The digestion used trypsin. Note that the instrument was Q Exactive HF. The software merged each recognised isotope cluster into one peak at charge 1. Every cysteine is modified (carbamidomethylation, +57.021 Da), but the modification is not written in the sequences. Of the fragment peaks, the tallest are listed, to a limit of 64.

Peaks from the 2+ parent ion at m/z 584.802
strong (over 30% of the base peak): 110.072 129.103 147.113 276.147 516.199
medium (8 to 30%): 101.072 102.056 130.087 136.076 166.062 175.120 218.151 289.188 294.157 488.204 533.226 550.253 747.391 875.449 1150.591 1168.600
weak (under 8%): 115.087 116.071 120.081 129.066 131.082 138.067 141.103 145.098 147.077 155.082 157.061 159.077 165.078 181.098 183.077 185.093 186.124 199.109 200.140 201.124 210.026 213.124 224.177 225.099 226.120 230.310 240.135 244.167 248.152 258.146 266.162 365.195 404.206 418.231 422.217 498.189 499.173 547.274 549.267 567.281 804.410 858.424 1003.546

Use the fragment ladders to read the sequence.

Given a precursor m/z of 584.802 and a charge of 2+, the neutral mass equals 1167.589 Da.

Stepping through the y ions from the C-terminus, beginning from water plus a proton (19.018):
y1 147.113: +128.095 = K
y2 218.151: +71.038 = A
y3 289.188: +71.037 = A
y4 418.231: +129.043 = E
y5 547.274: +129.043 = E
y7 747.391: +200.117 = a gap (could be L/I + S, or T + V, in either order)
y8 875.449: +128.058 = Q
y9 1003.546: +128.097 = K
Difference between MH+ and the last y ion: 165.05 = H with the terminal +27.99

b series (read from the N-terminus; start 1.007, a proton):
b1 166.062: +165.055 = H with the terminal +27.99
b2 294.157: +128.095 = K
b3 422.217: +128.060 = Q

Sequence with mass gaps: [Formyl]-HKQ{200.117}EEAAK.

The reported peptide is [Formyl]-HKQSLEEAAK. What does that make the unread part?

SL weighs 200.116, for the gap of 200.117.
Its calculated mass is 1167.588 Da, and the precursor gives 1167.589.

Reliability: 0.90
Peak assignments:
y1: 147.113
y2: 218.151
y3: 289.188
y4: 418.231
y5: 547.274
y7: 747.391
y8: 875.449
y9: 1003.546
b1: 166.062
b2: 294.157
b3: 422.217
y1-H2O: 129.103
y1-NH3: 130.087
y2-H2O: 200.140
y2-NH3: 201.124
y7-H2O++: 365.195
y8-NH3: 858.424
b2-H2O: 276.147
b3-H2O: 404.206
a1: 138.067
a2: 266.162
p: 1168.600
imm Q: 101.072
imm E: 102.056
imm H: 110.072